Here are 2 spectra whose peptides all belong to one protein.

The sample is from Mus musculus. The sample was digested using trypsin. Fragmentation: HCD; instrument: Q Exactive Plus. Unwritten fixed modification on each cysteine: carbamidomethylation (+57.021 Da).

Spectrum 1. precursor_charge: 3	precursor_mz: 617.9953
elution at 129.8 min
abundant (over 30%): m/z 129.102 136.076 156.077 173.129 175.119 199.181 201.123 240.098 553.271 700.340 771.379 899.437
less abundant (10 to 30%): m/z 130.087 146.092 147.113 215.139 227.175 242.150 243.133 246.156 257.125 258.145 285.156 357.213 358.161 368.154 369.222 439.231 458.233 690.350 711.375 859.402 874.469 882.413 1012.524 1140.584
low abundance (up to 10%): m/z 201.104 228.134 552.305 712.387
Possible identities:
#1 SLVGVQQQLQAFNTYR, 99%
Labelled peaks: immonium Y 136.08, a(2) 173.13, y(1) 175.12, b(2) 201.12, int. VQ 228.13, int. QL 242.15, int. QQ 257.13, int. GVQ 285.16, b(4) 357.21, y(3) 439.23, y(4) 553.27, y(5) 700.34, y(6) 771.38, y(15)-NH3^2+ 874.47, y(7)-NH3 882.41, y(7) 899.44, y(8) 1012.52, y(9) 1140.58

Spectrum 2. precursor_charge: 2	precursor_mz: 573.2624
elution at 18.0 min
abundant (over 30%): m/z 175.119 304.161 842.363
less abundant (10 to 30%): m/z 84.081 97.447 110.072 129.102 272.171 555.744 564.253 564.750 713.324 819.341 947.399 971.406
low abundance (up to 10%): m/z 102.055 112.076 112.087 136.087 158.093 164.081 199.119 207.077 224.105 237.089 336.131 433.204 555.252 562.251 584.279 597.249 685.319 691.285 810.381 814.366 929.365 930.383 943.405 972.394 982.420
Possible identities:
#1 [+42.0106]-RQQEEEER, 85%
Labelled peaks: immonium E 102.06, immonium R-NH3 112.09, y(1)-NH3 158.09, y(1) 175.12, b(1) 199.12, y(2) 304.16, y(3) 433.20, y(4) 562.25, precursor-H2O^2+ 564.25, precursor-NH3^2+ 564.75, b(4) 584.28, y(5) 691.29, b(5) 713.32, a(6) 814.37, y(6) 819.34, b(6) 842.36, y(7)-NH3 930.38, a(7) 943.41, y(7) 947.40, b(7) 971.41

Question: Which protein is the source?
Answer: Spectrin beta chain, non-erythrocytic 1 (Sptbn1, Q62261).